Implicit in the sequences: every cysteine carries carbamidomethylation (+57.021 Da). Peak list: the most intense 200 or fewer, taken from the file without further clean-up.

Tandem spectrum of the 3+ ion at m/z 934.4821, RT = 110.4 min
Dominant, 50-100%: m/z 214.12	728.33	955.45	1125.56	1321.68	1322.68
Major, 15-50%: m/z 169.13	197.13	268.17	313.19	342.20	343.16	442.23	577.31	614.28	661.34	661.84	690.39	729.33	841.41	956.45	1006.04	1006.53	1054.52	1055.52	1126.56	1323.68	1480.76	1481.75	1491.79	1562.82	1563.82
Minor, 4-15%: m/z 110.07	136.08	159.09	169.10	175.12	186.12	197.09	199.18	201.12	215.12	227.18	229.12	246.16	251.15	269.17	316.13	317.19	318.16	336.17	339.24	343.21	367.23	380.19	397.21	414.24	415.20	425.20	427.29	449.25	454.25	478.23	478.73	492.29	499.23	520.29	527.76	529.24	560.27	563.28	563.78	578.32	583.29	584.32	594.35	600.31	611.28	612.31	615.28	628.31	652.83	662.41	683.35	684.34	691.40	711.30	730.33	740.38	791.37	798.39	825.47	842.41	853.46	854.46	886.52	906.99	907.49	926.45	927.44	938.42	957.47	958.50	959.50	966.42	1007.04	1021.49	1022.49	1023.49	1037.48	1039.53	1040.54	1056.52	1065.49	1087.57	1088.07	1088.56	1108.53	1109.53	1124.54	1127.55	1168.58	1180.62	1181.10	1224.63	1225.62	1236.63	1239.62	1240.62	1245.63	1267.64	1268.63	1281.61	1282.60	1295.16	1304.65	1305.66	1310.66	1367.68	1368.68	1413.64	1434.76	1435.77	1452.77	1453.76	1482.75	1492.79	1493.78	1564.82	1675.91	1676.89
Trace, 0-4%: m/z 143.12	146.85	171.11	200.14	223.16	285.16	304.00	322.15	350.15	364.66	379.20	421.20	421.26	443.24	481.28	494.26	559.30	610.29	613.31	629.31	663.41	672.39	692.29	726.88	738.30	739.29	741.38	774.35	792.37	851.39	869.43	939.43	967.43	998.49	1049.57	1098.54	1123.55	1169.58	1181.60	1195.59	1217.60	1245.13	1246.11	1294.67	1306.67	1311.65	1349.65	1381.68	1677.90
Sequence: VNVEWYPTHIAGLPVAVNINCHAAR 99%
Modified residues: only the fixed ones | Elemental formula: C126H193N37O34S | Precursor error: +0.5 ppm | Explained intensity: 76% | Neutral mass: 2800.424 Da
Peaks accounted for: y1 175.12; y2 246.16; y3 317.19; y4 454.25; y5 614.28; y6 728.33; y6(2+) 364.66; y7 841.41; y8 955.45; y8(2+) 478.23; y9 1054.52; y9(2+) 527.76; y10 1125.56; y10(2+) 563.28; y11 1224.63; y12 1321.68; y12(2+) 661.34; y13 1434.76; y14 1491.79; y15 1562.82; y16 1675.91; y17(2+) 906.99; y19(2+) 1006.04; y20(2+) 1087.57; y21(2+) 1180.62; y22(2+) 1245.13; y23(2+) 1294.67; b2 214.12; b3 313.19; b4 442.23; b5 628.31; b6 791.37; b10 1239.62; b11 1310.66; b12 1367.68; b12(2+) 684.34; b13 1480.76; y6-NH3 711.30; y8-NH3 938.42; y12-NH3 1304.65; y12-NH3(2+) 652.83; b2-NH3 197.09; b4-NH3 425.20; b5-H2O 610.29; b5-NH3 611.28; b6-NH3 774.35; b9-H2O 1108.53; b12-H2O 1349.65; a2 186.12; a4 414.24; a5 600.31; a13 1452.77; internal GL-CO 143.12; internal PV-CO 169.13; internal GL 171.11; internal PV 197.13; internal VE-CO 201.12; internal HI-CO 223.16; internal VE 229.12; internal HI 251.15; internal GLP 268.17; internal AVN 285.16; internal EW 316.13; internal PTH-H2O 318.16; internal PTH 336.17; internal NVE 343.16; internal WY 350.15; internal GLPV 367.23; internal VEW 415.20; internal PTHI 449.25; internal PVAVN 481.28; internal YPTH 499.23; internal PTHIA 520.29; internal NVEW 529.24; internal PTHIAG 577.31; imm H 110.07; imm Y 136.08; imm W 159.09; b2+i 215.12; internal GLP+i 269.17; b4+i 443.24; y8(2+)+i 478.73; y10(2+)+i 563.78; y5+i 615.28; b5+i 629.31; y12(2+)+i 661.84; y6+i 729.33; y6+2i 730.33; b6+i 792.37; y7+i 842.41; y17(2+)+i 907.49; y8-NH3+i 939.43; y8+i 956.45; y19(2+)+i 1006.53; y19(2+)+2i 1007.04; y9+i 1055.52; y9+2i 1056.52; y20(2+)+i 1088.07; b9-H2O+i 1109.53; y10+i 1126.56; y10+2i 1127.55; y11+i 1225.62; b10+i 1240.62; y22(2+)+i 1245.63; y12-NH3+i 1305.66; b11+i 1311.65; y12+i 1322.68; y12+2i 1323.68; b12+i 1368.68; y13+i 1435.77; a13+i 1453.76; b13+i 1481.75; b13+2i 1482.75; y14+i 1492.79; y14+2i 1493.78; y15+i 1563.82; y15+2i 1564.82

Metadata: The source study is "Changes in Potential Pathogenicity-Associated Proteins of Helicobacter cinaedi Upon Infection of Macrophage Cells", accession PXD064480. The analysed material came from Helicobacter cinaedi CCUG 18818 = ATCC BAA-847. Conditions of this sample: strain: ATCC BAA-847. Digestion of the proteins employed trypsin. Run on Q Exactive HF.